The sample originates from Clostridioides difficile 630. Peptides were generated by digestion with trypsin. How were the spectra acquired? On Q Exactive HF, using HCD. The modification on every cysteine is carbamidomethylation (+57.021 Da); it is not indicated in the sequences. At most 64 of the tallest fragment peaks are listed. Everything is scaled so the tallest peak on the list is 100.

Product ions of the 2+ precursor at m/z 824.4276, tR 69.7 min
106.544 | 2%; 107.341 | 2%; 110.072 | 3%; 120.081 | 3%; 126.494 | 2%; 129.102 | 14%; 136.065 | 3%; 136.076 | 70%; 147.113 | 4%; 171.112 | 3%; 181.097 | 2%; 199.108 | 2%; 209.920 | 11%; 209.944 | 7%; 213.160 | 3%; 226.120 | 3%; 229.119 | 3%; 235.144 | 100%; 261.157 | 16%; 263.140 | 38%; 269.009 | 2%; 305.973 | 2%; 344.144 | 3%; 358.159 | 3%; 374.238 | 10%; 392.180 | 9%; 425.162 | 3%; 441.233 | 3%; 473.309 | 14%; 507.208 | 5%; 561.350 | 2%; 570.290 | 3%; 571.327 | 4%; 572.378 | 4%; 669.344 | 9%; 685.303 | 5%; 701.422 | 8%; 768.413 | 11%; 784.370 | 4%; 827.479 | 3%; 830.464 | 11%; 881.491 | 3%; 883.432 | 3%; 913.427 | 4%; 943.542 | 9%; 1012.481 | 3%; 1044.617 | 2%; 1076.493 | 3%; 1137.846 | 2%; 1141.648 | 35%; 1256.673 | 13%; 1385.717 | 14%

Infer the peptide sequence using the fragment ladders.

A neutral mass of 1646.841 Da follows from the precursor at m/z 824.4276 with charge 2+.

The y series goes from the C-terminus, and its starting value is water plus a proton (19.018):
y1 147.113: +128.095 = K
y2 261.157: +114.044 = N
y3 374.238: +113.081 = L/I
y4 473.309: +99.071 = V
y5 572.378: +99.069 = V
y6 701.422: +129.044 = E
y7 830.464: +129.042 = E
y8 943.542: +113.078 = L/I
y10 1141.648: +198.106 = a gap that could be P + T
y11 1256.673: +115.025 = D
y12 1385.717: +129.044 = E
Taking the last y ion from MH+ leaves 262.13 = a gap that could be V + Y

For the b series, read from the N-terminus and start from a proton (1.007):
b2 263.140: +262.133 = a gap that could be V + Y
b3 392.180: +129.040 = E
b4 507.208: +115.028 = D

Sequence with mass gaps: [262.133]ED[198.106]LEEVVLNK. L is written for L/I.

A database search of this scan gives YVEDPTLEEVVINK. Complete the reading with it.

YV weighs 262.132, for the gap of 262.133.
PT weighs 198.100, for the gap of 198.106.
Peptide mass: 1646.840 Da (calculated).

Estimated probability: 99%
Ion assignments: 235.144 a2; 136.076 Imm-Y; 263.140 b2; 1141.648 y10; 261.157 y2; 473.309 y4; 129.102 y1-H2O; 1385.717 y12; 1256.673 y11; 830.464 y7; 374.238 y3; 943.542 y8; 392.180 b3; 669.344 PTLEEV internal; 701.422 y6; 507.208 b4; 572.378 y5; 147.113 y1; 571.327 y10²⁺; 213.160 VI internal; 171.112 PT-CO internal; 344.144 VED internal; 229.119 VE internal; 441.233 PTLE internal; 358.159 EEV internal; 199.108 PT internal; 181.097 PT-H2O internal